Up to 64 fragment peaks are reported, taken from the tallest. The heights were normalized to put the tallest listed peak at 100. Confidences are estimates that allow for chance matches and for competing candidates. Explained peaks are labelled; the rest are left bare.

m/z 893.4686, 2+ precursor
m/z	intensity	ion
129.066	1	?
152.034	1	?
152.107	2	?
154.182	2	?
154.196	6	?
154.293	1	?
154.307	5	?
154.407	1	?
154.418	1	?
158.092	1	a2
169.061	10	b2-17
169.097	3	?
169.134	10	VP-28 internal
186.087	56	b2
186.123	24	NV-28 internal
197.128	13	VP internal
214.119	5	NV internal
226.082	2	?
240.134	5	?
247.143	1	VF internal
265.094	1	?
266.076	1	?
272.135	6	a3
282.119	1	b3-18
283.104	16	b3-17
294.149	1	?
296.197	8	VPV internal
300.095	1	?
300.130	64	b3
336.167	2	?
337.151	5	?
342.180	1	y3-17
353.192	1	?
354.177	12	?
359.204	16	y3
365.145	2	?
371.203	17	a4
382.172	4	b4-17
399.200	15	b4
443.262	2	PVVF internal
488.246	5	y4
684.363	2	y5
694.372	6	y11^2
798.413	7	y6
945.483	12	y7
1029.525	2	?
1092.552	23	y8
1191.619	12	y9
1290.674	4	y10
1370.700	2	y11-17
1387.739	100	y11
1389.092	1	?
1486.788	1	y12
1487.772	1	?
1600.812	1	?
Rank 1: GQNVPVVFFNK(+68.03)EPSR
Conf.: very high, 99%
Not ruled out: nothing close
Modifications: crotonylation on K11
Formula: C82H124N22O23
Intensity explained: 88%
Bond coverage: 11 of 14
Taxon: Escherichia coli
Observed mass: 1784.923 Da
Residues whose order the peaks leave open: G1-Q2, P13-R15

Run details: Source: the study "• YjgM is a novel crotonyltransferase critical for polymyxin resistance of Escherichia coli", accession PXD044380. organism=Escherichia coli. Whole-cell protein digested with trypsin; crotonyl-lysine peptides enriched with anti-crotonyl resin; nanoLC on a 15 cm C18 column with a 40 min gradient; NSI Q Exactive Plus MS/MS. Experimental condition: material: whole-cell protein; genotype: wild type; extract: crotonyl-lysine peptide enrichment. The peptides come from proteins digested with trypsin. Fragmentation: HCD.